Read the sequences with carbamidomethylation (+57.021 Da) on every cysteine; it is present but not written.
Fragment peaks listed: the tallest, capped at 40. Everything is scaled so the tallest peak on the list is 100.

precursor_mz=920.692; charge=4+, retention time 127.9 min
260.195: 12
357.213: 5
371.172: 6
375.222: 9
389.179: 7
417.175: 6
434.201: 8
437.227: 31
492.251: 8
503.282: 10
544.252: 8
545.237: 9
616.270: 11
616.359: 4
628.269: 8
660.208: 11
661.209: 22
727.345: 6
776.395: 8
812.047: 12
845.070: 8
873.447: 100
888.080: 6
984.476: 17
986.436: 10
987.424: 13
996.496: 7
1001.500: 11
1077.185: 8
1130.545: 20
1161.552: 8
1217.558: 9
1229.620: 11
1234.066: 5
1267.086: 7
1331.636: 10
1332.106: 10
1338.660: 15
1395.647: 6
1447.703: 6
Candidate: QASFQAQNEPLTQKPHQQEMEVEQPCIQEVK
Confidence: strong
Elemental formula: C156H247N45O54S2; Cleavages seen: 11 of 30; Protein's organism: Homo sapiens; Neutral mass: 3678.739 Da
Labelled peaks:
- 357.213: y3-H2O
- 371.172: internal PCI
- 375.222: y3
- 417.175: b4-NH3
- 434.201: b4
- 437.227: y7++
- 492.251: y8-H2O++
- 503.282: y4
- 544.252: b5-H2O
- 545.237: b5-NH3
- 616.270: b6-NH3
- 616.359: y5
- 628.269: internal PCIQE
- 727.345: internal PCIQEV
- 776.395: y6
- 873.447: y7
- 984.476: y8-NH3
- 986.436: b9-H2O
- 987.424: b9-NH3
- 1001.500: y8
- 1130.545: y9
- 1161.552: b20++
- 1217.558: b21-NH3++
- 1229.620: y10
- 1267.086: b22-NH3++
- 1338.660: y22++
- 1395.647: b24-NH3++

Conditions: Taxon: Homo sapiens. Recorded for this sample: strain: K562; treatment: none (nuclear proteome); extract: nuclear extract, FASP digest; method: label-free, SAX fractionation; fraction: SAX pH 8. The data were collected using HCD fragmentation.